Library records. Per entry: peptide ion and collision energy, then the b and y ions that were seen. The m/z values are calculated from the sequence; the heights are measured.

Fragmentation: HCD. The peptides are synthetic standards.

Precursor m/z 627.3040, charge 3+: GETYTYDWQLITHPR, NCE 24
187.071 ... 40.0 "b2"
255.643 ... 3.0 "y4²⁺"
272.172 ... 17.0 "y2"
288.119 ... 21.0 "b3"
312.185 ... 3.0 "y5²⁺"
368.727 ... 3.0 "y6²⁺"
409.231 ... 10.0 "y3"
432.756 ... 1.0 "y7²⁺"
451.182 ... 2.0 "b4"
510.278 ... 24.0 "y4"
525.796 ... 7.0 "y8²⁺"
552.230 ... 2.0 "b5"
583.309 ... 15.0 "y9²⁺"
623.362 ... 18.0 "y5"
664.841 ... 36.0 "y10²⁺"
715.365 ... 100.0 "y11²⁺"
736.446 ... 19.0 "y6"
796.896 ... 53.0 "y12²⁺"
847.420 ... 80.0 "y13²⁺"
864.505 ... 7.0 "y7"
1050.584 ... 4.0 "y8"
1165.611 ... 2.0 "y9"
1429.722 ... 2.0 "y11"

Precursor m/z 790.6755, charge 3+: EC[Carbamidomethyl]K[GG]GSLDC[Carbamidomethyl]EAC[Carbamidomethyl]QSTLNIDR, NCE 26
175.119 ... 11.0 "y1"
290.081 ... 13.0 "b2"
290.146 ... 21.0 "y2"
403.230 ... 15.0 "y3"
473.751 ... 5.0 "y8²⁺"
517.273 ... 44.0 "y4"
532.218 ... 11.0 "b3"
532.710 ... 5.0 "b8²⁺"
553.767 ... 25.0 "y9²⁺"
589.285 ... 2.0 "y10²⁺"
597.232 ... 8.0 "b9²⁺"
630.357 ... 33.0 "y5"
632.750 ... 9.0 "b10²⁺"
676.272 ... 4.0 "b5"
712.766 ... 5.0 "b11²⁺"
731.405 ... 47.0 "y6"
733.822 ... 6.0 "y12²⁺"
776.795 ... 7.0 "b12²⁺"
789.356 ... 10.0 "b6"
818.437 ... 100.0 "y7"
820.311 ... 5.0 "b13²⁺"
847.877 ... 3.0 "y14²⁺"
870.835 ... 3.0 "b14²⁺"
904.383 ... 15.0 "b7"
946.495 ... 59.0 "y8"
984.398 ... 2.0 "b16²⁺"
1040.973 ... 12.0 "y17²⁺"
1064.414 ... 3.0 "b8"
1106.526 ... 51.0 "y9"
1177.563 ... 27.0 "y10"
1193.456 ... 9.0 "b9"
1264.493 ... 18.0 "b10"
1306.606 ... 5.0 "y11"
1424.524 ... 5.0 "b11"

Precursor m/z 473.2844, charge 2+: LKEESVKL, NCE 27
132.102 ... 9.0 "y1"
242.186 ... 28.0 "b2"
260.197 ... 21.0 "y2"
359.265 ... 2.0 "y3"
371.229 ... 7.0 "b3"
407.737 ... 14.0 "b7²⁺"
416.742 ... 68.0 "y7²⁺"
446.297 ... 8.0 "y4"
500.271 ... 5.0 "b4"
575.340 ... 14.0 "y5"
587.304 ... 3.0 "b5"
686.372 ... 41.0 "b6"
704.383 ... 100.0 "y6"
814.467 ... 10.0 "b7"
832.477 ... 18.0 "y7"

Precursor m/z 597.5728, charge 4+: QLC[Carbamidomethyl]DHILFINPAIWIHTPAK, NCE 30
147.113 ... 15.0 "y1"
242.150 ... 4.0 "b2"
315.203 ... 40.0 "y3"
327.637 ... 6.0 "b5²⁺"
378.554 ... 17.0 "y10³⁺"
384.179 ... 4.0 "b6²⁺"
416.250 ... 25.0 "y4"
426.740 ... 23.0 "y7²⁺"
483.282 ... 15.0 "y8²⁺"
514.255 ... 14.0 "b8²⁺"
518.801 ... 7.0 "y9²⁺"
553.309 ... 37.0 "y5"
567.327 ... 76.0 "y10²⁺"
624.348 ... 27.0 "y11²⁺"
627.819 ... 22.0 "b10²⁺"
654.266 ... 6.0 "b5"
666.393 ... 41.0 "y6"
676.345 ... 4.0 "b11²⁺"
810.967 ... 10.0 "y14²⁺"
852.473 ... 100.0 "y7"
880.435 ... 6.0 "b7"
965.557 ... 57.0 "y8"
1027.503 ... 14.0 "b8"
1036.594 ... 14.0 "y9"
1133.647 ... 18.0 "y10"
1140.587 ... 5.0 "b9"

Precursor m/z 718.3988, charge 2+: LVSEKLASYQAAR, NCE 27
175.119 ... 8.0 "y1"
213.160 ... 21.0 "b2"
246.156 ... 4.0 "y2"
300.192 ... 9.0 "b3"
317.193 ... 6.0 "y3"
429.234 ... 12.0 "b4"
445.252 ... 6.0 "y4"
504.285 ... 19.0 "y9²⁺"
557.329 ... 16.0 "b5"
560.306 ... 1.0 "b10²⁺"
568.807 ... 10.0 "y10²⁺"
608.315 ... 14.0 "y5"
612.323 ... 100.0 "y11²⁺"
661.857 ... 18.0 "y12²⁺"
670.413 ... 32.0 "b6"
695.347 ... 43.0 "y6"
741.451 ... 17.0 "b7"
766.384 ... 87.0 "y7"
828.483 ... 5.0 "b8"
879.468 ... 80.0 "y8"
1007.563 ... 19.0 "y9"
1119.604 ... 2.0 "b10"
1136.606 ... 7.0 "y10"
1190.642 ... 2.0 "b11"
1223.638 ... 25.0 "y11"
1261.679 ... 2.0 "b12"

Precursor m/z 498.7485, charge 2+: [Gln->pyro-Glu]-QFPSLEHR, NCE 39
175.119 ... 35.0 "y1"
259.108 ... 2.0 "b2"
277.656 ... 2.0 "y4²⁺"
312.178 ... 56.0 "y2"
321.172 ... 4.0 "y5²⁺"
356.160 ... 3.0 "b3"
369.698 ... 28.0 "y6²⁺"
441.220 ... 28.0 "y3"
443.193 ... 2.0 "b4"
554.305 ... 34.0 "y4"
641.337 ... 100.0 "y5"
738.389 ... 29.0 "y6"

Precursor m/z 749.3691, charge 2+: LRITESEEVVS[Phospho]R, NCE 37
270.192 ... 26.0 "b2"
479.746 ... 6.0 "b8²⁺"
613.367 ... 23.0 "b5"
829.441 ... 37.0 "b7"
958.484 ... 100.0 "b8"
1057.552 ... 38.0 "b9"

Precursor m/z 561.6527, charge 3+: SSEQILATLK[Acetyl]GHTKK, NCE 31
147.113 ... 12.0 "y1"
175.071 ... 26.0 "b2"
275.208 ... 5.0 "y2"
304.114 ... 6.0 "b3"
370.724 ... 4.0 "y6²⁺"
376.255 ... 9.0 "y3"
427.266 ... 8.0 "y7²⁺"
432.173 ... 13.0 "b4"
477.790 ... 28.0 "y8²⁺"
513.314 ... 66.0 "y4"
545.257 ... 6.0 "b5"
569.851 ... 100.0 "y10²⁺"
570.336 ... 41.0 "y5"
626.393 ... 75.0 "y11²⁺"
690.422 ... 45.0 "y12²⁺"
740.441 ... 27.0 "y6"
754.943 ... 51.0 "y13²⁺"
798.459 ... 19.0 "y14²⁺"
853.525 ... 18.0 "y7"
954.573 ... 35.0 "y8"
1025.610 ... 36.0 "y9"
1138.694 ... 23.0 "y10"
1251.778 ... 6.0 "y11"

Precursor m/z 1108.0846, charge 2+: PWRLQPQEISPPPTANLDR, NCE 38
175.119 ... 100.0 "y1"
284.139 ... 15.6 "b2"
290.146 ... 6.2 "y2"
440.240 ... 31.2 "b3"
553.325 ... 15.6 "b4"
681.383 ... 25.0 "b5"
786.410 ... 6.2 "y7"
883.463 ... 18.8 "y8"
980.516 ... 50.0 "y9"
1035.537 ... 31.2 "b8"
1067.548 ... 18.8 "y10"
1148.621 ... 6.2 "b9"
1180.632 ... 15.6 "y11"
1235.653 ... 31.2 "b10"
1534.786 ... 25.0 "y14"